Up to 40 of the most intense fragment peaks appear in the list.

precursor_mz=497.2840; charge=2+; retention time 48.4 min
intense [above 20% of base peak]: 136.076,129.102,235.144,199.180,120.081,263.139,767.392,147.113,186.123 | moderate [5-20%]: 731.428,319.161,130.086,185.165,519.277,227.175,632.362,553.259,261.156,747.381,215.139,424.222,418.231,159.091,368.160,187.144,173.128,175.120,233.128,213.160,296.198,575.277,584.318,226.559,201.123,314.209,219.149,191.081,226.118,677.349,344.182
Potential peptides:
1) LLTIEYNK [very strong]
PTMs: none
Calculated mass: 992.5542 Da
Precursor mass error: -0.8 ppm
Matched intensity: 46%
Species: Fervidobacterium pennivorans
Measured neutral mass: 992.553 Da
Order taken from the database: T3-I4
Marked peaks:
129.102: y(1)-H2O
130.086: y(1)-NH3
136.076: Imm-Y
147.113: y(1)
199.180: a(2)
227.175: b(2)
261.156: y(2)
344.182: int TIE
424.222: y(3)
553.259: y(4)
767.392: y(6)

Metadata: The analysed material came from Fervidobacterium pennivorans DSM 9078. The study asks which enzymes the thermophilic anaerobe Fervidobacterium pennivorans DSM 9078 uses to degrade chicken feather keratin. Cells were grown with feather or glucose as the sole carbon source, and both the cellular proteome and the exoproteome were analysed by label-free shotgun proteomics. The digestion used trypsin. Instrument of acquisition: Orbitrap Exploris 480.